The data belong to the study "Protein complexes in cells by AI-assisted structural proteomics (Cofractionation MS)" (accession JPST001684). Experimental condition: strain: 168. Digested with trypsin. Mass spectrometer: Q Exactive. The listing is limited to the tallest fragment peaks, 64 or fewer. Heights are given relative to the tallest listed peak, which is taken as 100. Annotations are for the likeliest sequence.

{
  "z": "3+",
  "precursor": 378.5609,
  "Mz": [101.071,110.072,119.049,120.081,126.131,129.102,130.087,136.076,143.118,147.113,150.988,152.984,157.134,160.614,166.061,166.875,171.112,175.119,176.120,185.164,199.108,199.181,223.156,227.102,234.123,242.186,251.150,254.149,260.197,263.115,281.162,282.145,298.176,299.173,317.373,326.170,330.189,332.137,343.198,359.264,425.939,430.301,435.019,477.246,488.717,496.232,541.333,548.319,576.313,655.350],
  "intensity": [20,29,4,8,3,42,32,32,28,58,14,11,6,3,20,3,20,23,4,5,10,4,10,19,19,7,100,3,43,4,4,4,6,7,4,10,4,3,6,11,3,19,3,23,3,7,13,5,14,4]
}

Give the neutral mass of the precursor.
Neutral mass: 1132.661 Da; formula: (m/z − 1.00728) × 3.

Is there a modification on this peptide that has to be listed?
No, there is none to report.

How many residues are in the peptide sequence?
Peptide length = 10 residues.

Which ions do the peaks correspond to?
251.150: b2; 147.113: y1; 260.197: y2; 129.102: y1-H2O; 130.087: y1-NH3; 110.072: imm H; 143.118: internal AV-CO; 477.246: b4; 171.112: internal AV; 101.071: imm Q; 430.301: y4; 227.102: internal PE; 576.313: b5; 541.333: y5-NH3; 359.264: y3; 223.156: a2; 326.170: internal PEV; 199.108: internal PE-CO; 242.186: y2-H2O; 299.173: internal VQA; 548.319: a5; 330.189: b3-H2O

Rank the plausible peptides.
LHPEVQAVLK (prob. 99%)

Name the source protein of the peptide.
Large ribosomal subunit protein bL9 (rplI, P37437), residues 133 to 142.